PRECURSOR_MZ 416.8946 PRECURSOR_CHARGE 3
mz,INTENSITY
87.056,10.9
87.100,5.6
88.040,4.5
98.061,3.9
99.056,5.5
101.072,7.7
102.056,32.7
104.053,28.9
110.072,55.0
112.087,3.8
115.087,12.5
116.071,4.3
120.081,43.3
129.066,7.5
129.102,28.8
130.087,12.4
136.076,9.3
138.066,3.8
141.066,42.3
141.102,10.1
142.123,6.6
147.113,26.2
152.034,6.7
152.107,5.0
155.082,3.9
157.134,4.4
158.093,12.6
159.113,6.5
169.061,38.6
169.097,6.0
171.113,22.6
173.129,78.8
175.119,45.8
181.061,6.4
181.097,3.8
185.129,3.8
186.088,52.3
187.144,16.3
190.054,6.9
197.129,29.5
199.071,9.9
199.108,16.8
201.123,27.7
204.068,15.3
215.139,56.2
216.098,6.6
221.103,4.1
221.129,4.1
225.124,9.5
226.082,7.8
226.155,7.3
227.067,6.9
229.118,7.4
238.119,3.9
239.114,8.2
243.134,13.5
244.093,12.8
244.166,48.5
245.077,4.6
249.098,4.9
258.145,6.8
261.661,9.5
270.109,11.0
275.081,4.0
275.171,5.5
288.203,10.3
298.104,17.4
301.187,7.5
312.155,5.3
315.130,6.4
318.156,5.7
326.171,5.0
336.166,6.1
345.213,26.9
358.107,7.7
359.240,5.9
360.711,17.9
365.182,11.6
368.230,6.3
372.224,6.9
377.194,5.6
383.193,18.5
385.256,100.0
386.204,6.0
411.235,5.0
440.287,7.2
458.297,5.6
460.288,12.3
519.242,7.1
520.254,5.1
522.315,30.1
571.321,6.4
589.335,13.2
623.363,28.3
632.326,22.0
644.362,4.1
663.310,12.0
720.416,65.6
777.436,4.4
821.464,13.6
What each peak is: 175.12: y1+ +R | 288.20: y2+ +I | 385.26: y3+ +P | 522.32: y4+ +H | 261.66: y4++ | 623.36: y5+ +T | 720.42: y6+ +P | 360.71: y6++ | 821.46: y7+ +T | 411.24: y7++ | 186.09: b2+ +AN | 315.13: b3+ +E | 368.23: y3-NH3+ | 169.06: b2-NH3+ | 298.10: b3-NH3+ | 158.09: a2+ | 318.16: internal PTH-H2O | 336.17: internal PTH | 87.06: Imm-N | 102.06: Imm-E | 110.07: Imm-H | 112.09: Imm-R-NH3
Likeliest peptide: ANELTPTHPIR [99%]
Chemical formula: C54H89N17O17
Share of listed intensity explained: 37%
Bonds covered: 9 of 10
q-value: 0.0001
Residues whose order the peaks leave open: A1-N2

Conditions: The enzyme used for digestion was trypsin. What were the spectra measured on? Q Exactive.